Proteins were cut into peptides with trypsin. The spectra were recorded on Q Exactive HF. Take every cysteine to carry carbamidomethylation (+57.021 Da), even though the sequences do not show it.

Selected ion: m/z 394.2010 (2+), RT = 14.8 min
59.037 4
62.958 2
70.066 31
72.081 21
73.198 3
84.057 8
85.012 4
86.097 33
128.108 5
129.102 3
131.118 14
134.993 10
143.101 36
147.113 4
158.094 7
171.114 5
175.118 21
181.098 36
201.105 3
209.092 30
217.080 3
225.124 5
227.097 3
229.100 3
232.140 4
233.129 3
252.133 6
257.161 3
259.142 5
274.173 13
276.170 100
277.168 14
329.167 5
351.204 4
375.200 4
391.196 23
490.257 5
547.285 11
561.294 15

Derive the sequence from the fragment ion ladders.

The precursor's neutral mass is 786.387 Da, given m/z 394.2010 and charge 2+.

Starting from water plus a proton (19.018), the y series reads from the C-terminus:
y1 175.118: +156.100 = R
y2 276.170: +101.052 = T
y3 391.196: +115.026 = D
y4 490.257: +99.061 = V
y5 561.294: +71.037 = A
What is left from the last y ion to MH+: 226.10 = a mass that would fit E + P

Result: <gap 226.10>AVDTR, incomplete where a mass is shown.

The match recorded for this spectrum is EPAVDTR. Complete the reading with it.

The gap of 226.10 is EP, calculated 226.095.
Calculated mass 786.387 Da; observed 786.387 Da.

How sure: 0.99
Explained peaks: 70.066 is imm P | 72.081 is imm V | 158.094 is y1-NH3 | 171.114 is internal AV | 175.118 is y1 | 209.092 is b2-H2O | 217.080 is internal DT | 259.142 is y2-NH3 | 276.170 is y2 | 391.196 is y3 | 490.257 is y4 | 561.294 is y5